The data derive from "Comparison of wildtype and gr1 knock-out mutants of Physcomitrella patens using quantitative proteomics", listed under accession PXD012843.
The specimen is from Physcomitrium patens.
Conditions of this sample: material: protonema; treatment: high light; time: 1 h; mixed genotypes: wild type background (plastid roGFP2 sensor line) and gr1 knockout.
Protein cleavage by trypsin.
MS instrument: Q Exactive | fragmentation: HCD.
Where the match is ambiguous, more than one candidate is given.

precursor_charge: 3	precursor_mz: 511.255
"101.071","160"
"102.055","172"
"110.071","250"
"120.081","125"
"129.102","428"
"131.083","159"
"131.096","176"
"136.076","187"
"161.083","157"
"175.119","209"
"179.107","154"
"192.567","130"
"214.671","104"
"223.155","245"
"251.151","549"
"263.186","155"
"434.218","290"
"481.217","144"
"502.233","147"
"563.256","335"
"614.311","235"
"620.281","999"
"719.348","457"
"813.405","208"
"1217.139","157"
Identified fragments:
- 101.071: imm. Q
- 102.055: imm. E
- 175.119: y1
- 434.218: y3
- 563.256: y4
- 614.311: b5
- 620.281: y5
- 719.348: y6
- 813.405: b7
Call: LKENEAQVGEVC[Carbamidomethyl]R
Confidence in the match: 98%
Other contenders: none close
Mods: carbamidomethylation on C12 | Molecular formula: C62H106N20O23S | Calculated monoisotopic mass: 1530.7460 Da | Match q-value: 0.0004 | Measured neutral mass: 1530.743 Da